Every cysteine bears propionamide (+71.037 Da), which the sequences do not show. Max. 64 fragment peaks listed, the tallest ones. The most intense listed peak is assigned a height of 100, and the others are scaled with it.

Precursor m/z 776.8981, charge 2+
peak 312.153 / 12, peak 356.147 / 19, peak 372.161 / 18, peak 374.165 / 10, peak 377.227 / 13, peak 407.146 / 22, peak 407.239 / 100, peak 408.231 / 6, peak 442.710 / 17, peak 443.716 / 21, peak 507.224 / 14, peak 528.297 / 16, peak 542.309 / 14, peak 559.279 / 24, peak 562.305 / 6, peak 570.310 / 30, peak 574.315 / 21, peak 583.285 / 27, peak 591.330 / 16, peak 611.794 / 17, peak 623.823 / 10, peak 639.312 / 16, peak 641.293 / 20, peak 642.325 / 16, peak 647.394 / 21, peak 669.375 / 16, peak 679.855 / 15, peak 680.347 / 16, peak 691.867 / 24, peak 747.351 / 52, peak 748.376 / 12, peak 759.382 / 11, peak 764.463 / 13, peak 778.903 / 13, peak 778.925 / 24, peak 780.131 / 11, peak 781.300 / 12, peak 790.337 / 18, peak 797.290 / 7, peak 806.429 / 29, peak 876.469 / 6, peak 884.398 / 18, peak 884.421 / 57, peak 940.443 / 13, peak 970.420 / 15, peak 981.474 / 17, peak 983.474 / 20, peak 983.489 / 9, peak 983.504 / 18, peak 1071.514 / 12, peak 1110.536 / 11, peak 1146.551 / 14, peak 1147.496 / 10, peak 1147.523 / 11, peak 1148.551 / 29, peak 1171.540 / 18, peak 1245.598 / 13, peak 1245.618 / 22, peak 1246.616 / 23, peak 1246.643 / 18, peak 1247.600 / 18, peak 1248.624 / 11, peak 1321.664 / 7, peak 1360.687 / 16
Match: GHIVYVHCNAGVGR [secure]
Modifications: only the fixed ones
Formula: C67H105N23O18S
Theoretical neutral mass: 1551.7729 Da
Precursor mass error: +5.7 ppm
Intensity explained: 41%
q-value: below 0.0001
Protein: Laforin (EPM2A, O95278)
Protein positions: 259-272
Ions assigned:
mz,ion
407.239,b4
442.710,y8(2+)
542.309,a5
570.310,b5
583.285,b10(2+)
611.794,b11(2+)
669.375,b6
679.855,y12(2+)
747.351,y7
748.376,y13(2+)
806.429,b7
884.421,y8
983.489,y9
1146.551,y10
1148.551,b10-17
1245.618,y11
1246.616,y11 iso1
1321.664,b12

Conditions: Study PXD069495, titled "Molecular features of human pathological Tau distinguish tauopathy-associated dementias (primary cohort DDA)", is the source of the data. The biological source of the sample is Homo sapiens. Experimental condition: material: cerebral cortex; clinical group: chronic traumatic encephalopathy; extract: sarkosyl-insoluble fraction. For digestion, trypsin was used. Mass spectrometer used: timsTOF Pro.